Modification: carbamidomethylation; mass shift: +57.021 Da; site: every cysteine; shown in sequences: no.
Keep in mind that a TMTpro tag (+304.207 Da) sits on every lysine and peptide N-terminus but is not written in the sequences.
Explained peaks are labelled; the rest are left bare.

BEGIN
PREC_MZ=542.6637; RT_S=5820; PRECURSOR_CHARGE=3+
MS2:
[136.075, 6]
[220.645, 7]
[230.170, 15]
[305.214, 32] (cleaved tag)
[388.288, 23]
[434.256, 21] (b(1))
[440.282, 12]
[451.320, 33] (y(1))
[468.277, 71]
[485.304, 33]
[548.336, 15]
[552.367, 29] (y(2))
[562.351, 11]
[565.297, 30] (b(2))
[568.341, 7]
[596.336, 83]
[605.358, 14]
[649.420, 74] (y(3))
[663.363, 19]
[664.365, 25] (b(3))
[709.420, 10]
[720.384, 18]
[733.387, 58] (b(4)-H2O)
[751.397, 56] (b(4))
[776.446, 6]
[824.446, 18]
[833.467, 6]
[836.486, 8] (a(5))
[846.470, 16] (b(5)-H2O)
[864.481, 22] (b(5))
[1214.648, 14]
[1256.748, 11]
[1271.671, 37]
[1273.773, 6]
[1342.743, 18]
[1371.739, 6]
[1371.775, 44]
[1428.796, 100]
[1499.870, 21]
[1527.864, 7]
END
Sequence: EMVSLLPTK (99%)
Modified residues: only the fixed ones
Explained intensity: 39%
Backbone bonds with an ion: 8 of 8
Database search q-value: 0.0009
Protein: KIF-binding protein (Kifbp, Q6ZPU9)
Residues: 598-606
Protein's organism: Mus musculus
Observed mass: 1624.969 Da
Order taken from the database: none

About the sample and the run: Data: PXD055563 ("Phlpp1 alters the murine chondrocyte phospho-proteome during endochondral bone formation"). Taxonomy: Mus musculus. Sample details: material: chondrocytes; extract: total protein (unenriched); fraction: 03. Cleavage enzyme: trypsin. Analysis was carried out on Orbitrap Fusion Lumos.